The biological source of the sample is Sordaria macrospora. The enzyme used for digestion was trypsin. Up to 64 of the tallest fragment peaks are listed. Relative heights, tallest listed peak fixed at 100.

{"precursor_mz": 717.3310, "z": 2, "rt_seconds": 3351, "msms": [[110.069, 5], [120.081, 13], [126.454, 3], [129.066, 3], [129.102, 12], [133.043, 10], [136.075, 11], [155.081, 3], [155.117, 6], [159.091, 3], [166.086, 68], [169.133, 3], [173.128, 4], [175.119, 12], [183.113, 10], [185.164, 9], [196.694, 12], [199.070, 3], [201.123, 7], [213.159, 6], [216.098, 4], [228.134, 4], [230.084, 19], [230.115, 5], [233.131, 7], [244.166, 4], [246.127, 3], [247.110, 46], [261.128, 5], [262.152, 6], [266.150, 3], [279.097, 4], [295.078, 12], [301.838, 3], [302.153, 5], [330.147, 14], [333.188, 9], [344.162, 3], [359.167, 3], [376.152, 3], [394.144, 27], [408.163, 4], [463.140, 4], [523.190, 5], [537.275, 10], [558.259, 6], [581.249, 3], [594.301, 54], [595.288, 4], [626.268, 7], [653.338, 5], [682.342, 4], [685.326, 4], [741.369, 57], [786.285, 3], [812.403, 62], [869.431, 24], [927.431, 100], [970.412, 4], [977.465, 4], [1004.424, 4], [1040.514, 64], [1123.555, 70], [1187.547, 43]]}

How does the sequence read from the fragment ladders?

At charge 2+, a precursor m/z of 717.3310 gives a neutral mass of 1432.647 Da.

y-ion ladder, read starting at the C-terminus, from H2O plus a proton (19.018):
y1 175.119: +156.101 = R
y2 262.152: +87.033 = S
y3 333.188: +71.036 = A
y5 537.275: +204.087 = possibly F + G (order not shown)
y6 594.301: +57.026 = G
y7 741.369: +147.068 = F
y8 812.403: +71.034 = A
y9 927.431: +115.028 = D
y10 1040.514: +113.083 = L/I
y11 1187.547: +147.033 = M(+15.99)
Delta mass, final y ion to intact peptide (MH+): 246.11 = possibly M(+15.99) + V (order not shown)

Beginning at a proton (1.007), read the b ions from the N-terminus:
b2 247.110: +246.103 = possibly M(+15.99) + V (order not shown)
b3 394.144: +147.034 = M(+15.99)

Partial sequence: [246.103 Da]M(ox)LDAFG[204.087 Da]ASR. Each L may be isoleucine.

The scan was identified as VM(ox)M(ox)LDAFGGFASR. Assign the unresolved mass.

- VM(ox): calculated 246.104, observed 246.103
- GF: calculated 204.090, observed 204.087
Whole peptide: calculated 1432.648 Da, measured 1432.647.

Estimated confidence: 99%
Assigned peaks: 120.081: immonium F, 175.119: y1, 183.113: b2-CH4SO, 233.131: int(M(ox)L-CO), 247.110: b2, 261.128: int(M(ox)L), 262.152: y2, 295.078: int(M(ox)M(ox)), 330.147: b3-CH4SO, 333.188: y3, 376.152: int(M(ox)LD), 394.144: b3, 408.163: int(M(ox)M(ox)L), 523.190: int(M(ox)M(ox)LD), 537.275: y5, 558.259: b5-CH4SO, 594.301: y6, 685.326: precursor-CH4SO(2+), 741.369: y7, 812.403: y8, 927.431: y9, 1040.514: y10, 1123.555: y11-CH4SO, 1187.547: y11